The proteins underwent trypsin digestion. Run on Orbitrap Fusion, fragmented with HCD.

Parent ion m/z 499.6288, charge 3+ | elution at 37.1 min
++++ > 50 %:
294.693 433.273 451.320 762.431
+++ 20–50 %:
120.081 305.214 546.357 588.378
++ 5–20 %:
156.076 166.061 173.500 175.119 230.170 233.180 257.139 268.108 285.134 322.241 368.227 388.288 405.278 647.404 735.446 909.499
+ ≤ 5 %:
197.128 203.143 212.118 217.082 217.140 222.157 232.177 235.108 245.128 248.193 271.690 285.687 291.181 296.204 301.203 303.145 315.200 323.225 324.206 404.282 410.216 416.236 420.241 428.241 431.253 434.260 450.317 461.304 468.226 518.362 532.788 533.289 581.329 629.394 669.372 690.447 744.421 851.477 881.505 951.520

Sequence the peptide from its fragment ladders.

With m/z 499.6288 and charge 3+, the precursor has a neutral mass of 1495.865 Da.

Here is the y series, read from the C-terminus and starting from water plus a proton (19.018):
y1 451.320: +432.302 = K(+304.21)
y2 588.378: +137.058 = H
y3 735.446: +147.068 = F
y5 951.520: +216.074 = tentatively D + T, or E + S, order unknown
What remains between the final y ion and the whole peptide (MH+)? 545.35 = tentatively L/I + Q, after taking off the terminal +304.21, order unknown

In the b series, reading runs from the N-terminus and begins at a proton (1.007):
b1 433.273: +432.266 = Q with the terminal +304.21
b2 546.357: +113.084 = L/I
b3 647.404: +101.047 = T
b4 762.431: +115.027 = D
b5 909.499: +147.068 = F
From the end of the b ladder to the whole peptide (MH+, less water): 569.36 = tentatively H + K(+304.21), order unknown

Match = [+304.2071]-QLTDFHK[+304.2071], mass (calc.) = 1495.864 Da. The ladders do not distinguish L from I.

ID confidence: 99%
Fragment annotation: y1 (451.320); y2 (588.378); y2^2 (294.693); y3 (735.446); y3^2 (368.227); y5 (951.520); b1 (433.273); b2 (546.357); b3 (647.404); b4 (762.431); b5 (909.499); b3-H2O (629.394); b4-H2O (744.421); a1 (405.278); a2 (518.362); a5 (881.505); int(TD) (217.082); int(FH-CO) (257.139); int(FH) (285.134); immonium F (120.081); cleaved tag (305.214)